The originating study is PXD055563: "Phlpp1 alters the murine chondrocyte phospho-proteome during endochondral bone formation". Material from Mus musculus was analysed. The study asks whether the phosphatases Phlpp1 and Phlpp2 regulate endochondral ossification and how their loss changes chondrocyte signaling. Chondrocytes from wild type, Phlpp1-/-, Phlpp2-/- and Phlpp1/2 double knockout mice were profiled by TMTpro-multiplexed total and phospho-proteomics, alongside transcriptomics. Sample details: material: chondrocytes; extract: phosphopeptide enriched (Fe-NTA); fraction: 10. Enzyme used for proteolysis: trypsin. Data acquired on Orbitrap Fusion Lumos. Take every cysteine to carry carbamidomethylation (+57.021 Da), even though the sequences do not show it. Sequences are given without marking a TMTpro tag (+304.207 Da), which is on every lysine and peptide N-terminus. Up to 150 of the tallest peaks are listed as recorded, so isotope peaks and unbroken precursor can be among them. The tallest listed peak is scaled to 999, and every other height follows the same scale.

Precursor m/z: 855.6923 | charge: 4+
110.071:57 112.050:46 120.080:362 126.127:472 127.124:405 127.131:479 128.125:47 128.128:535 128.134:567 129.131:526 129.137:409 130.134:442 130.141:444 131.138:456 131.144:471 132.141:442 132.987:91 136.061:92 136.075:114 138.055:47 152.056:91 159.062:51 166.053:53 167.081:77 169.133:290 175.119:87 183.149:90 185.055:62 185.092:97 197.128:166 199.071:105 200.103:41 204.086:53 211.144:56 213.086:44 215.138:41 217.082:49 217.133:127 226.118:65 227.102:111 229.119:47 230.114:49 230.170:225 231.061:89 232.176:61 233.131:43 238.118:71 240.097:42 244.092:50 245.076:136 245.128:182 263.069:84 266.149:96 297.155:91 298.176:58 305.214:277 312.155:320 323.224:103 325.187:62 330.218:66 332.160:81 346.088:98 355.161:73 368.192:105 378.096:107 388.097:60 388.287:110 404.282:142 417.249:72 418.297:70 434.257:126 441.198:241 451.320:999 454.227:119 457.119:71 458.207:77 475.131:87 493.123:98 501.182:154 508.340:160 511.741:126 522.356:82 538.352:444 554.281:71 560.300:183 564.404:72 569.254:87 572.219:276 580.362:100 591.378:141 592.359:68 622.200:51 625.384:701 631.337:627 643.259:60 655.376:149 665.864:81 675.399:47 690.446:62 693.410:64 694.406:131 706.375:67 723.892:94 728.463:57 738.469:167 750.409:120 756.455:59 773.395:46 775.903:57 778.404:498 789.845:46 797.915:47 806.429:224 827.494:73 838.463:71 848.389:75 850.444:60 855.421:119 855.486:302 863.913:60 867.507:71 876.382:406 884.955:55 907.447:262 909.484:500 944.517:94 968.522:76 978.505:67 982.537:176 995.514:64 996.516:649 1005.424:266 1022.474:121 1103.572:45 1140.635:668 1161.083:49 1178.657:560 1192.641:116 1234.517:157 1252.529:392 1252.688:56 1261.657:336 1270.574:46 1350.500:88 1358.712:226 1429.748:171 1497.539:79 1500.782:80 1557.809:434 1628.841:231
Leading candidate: VSTTTDSPVS(ph)PAQAASPFIPVDELSSK
Probability: 0.95
Intensity explained: 53% | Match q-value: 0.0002 | Source protein: P2R1A-PPP2R2A-interacting phosphatase regulator 1 (Pabir1, Q9DB52) | Measured neutral mass: 3418.740 Da
Marked peaks:
451.320: y_1 +K
538.352: y_2 +S
625.384: y_3 +S
738.469: y_4 +L
867.507: y_5 +E
434.257: y_5^2+
982.537: y_6 +D
1178.657: y_8 +PV
404.282: b_1 +V
592.359: b_3 +ST
693.410: b_4 +T
909.484: b_6 +TD
996.516: b_7 +S
1192.641: b_9 +PV
838.463: y_13-H2O^2+
675.399: b_4-H2O
978.505: b_7-H2O
1261.657: b_10-H3PO4
1358.712: b_11-H3PO4
1429.748: b_12-H3PO4
1557.809: b_13-H3PO4
1628.841: b_14-H3PO4
968.522: a_7
230.114: int. AAS
297.155: int. PAQ
312.155: int. PVD
332.160: int. SPF
368.192: int. PAQA
441.198: int. PVDE
554.281: int. PVDEL
120.080: imm(F)
305.214: cleaved tag
126.127: tag reporter
127.124: tag reporter
127.131: tag reporter
128.125: tag reporter
128.128: tag reporter
128.134: tag reporter
129.131: tag reporter
129.137: tag reporter
130.134: tag reporter
130.141: tag reporter
131.138: tag reporter
131.144: tag reporter
132.141: tag reporter